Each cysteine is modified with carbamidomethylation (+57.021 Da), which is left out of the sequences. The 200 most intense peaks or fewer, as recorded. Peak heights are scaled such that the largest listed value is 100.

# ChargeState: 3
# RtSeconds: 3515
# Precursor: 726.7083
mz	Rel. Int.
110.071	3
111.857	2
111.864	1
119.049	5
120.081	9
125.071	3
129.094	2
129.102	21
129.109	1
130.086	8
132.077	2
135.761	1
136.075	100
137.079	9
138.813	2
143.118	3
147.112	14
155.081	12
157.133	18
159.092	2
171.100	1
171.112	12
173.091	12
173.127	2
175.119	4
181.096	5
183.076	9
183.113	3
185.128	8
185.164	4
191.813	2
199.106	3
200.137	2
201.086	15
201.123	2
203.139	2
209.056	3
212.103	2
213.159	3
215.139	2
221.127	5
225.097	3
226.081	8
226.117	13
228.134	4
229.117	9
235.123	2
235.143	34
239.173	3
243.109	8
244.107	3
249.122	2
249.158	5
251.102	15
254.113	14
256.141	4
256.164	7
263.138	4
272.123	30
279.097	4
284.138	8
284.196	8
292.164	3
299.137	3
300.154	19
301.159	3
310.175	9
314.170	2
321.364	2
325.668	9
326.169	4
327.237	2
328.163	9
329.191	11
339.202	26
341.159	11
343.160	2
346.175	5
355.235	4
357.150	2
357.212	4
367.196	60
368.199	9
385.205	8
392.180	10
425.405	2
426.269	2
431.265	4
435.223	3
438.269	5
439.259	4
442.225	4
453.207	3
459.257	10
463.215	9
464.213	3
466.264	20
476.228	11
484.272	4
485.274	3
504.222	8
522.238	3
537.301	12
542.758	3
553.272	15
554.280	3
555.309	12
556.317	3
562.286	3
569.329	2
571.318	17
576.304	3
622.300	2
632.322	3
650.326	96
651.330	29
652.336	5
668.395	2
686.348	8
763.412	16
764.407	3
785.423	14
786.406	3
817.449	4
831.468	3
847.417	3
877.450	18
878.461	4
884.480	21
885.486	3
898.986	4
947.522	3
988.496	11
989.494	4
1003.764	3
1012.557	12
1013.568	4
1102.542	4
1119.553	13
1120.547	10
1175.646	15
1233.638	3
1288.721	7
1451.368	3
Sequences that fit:
1. EAALVAIDYINQNLPWGYK | secure
Modified residues: none; Elemental formula: C102H152N24O29; Monoisotopic mass: 2177.1157 Da; Error: -5.8 ppm; Matched intensity: 66%; Backbone bonds with an ion: 14 of 18; Protein: Alpha-2-HS-glycoprotein (AHSG, P02765); Location: 39-57
Annotated peaks: 147.112 (y1+), 310.175 (y2+), 367.196 (y3+), 553.272 (y4+), 650.326 (y5+), 325.668 (y5++), 763.412 (y6+), 877.450 (y7+), 1119.553 (y9+), 201.086 (b2+), 272.123 (b3+), 385.205 (b4+), 484.272 (b5+), 555.309 (b6+), 668.395 (b7+), 129.102 (y1-H2O+), 130.086 (y1-NH3+), 292.164 (y2-H2O+), 988.496 (y8-NH3+), 183.076 (b2-H2O+), 254.113 (b3-H2O+), 466.264 (b5-H2O+), 537.301 (b6-H2O+), 173.091 (a2+), 357.212 (a4+), 143.118 (internal-VA-CO), 157.133 (internal-AL-CO), 171.112 (internal-VA), 185.128 (internal-AL), 185.164 (internal-LV-CO), 200.137 (internal-IN-CO), 201.123 (internal-ID-CO), 213.159 (internal-LV), 228.134 (internal-IN), 229.117 (internal-ID), 243.109 (internal-NQ), 244.107 (internal-WG), 251.102 (internal-DY-CO), 256.141 (internal-PW-CO), 256.164 (internal-AAL), 279.097 (internal-DY), 284.138 (internal-PW), 284.196 (internal-ALV), 300.154 (internal-AID), 341.159 (internal-PWG), 355.235 (internal-AALV), 357.150 (internal-NQN), 392.180 (internal-IDY), 463.215 (internal-AIDY), 504.222 (internal-PWGY), 136.075 (imm. Y), 159.092 (imm. W), 137.079 (imm. Y iso1), 301.159 (internal-AID iso1), 326.169 (y5++ iso1), 368.199 (y3+ iso1), 485.274 (b5+ iso1), 554.280 (y4+ iso1), 556.317 (b6+ iso1), 651.330 (y5+ iso1), 652.336 (y5+ iso2), 989.494 (y8-NH3+ iso1), 1120.547 (y9+ iso1)

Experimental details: The sample comes from Homo sapiens. Fragmentation mode: HCD.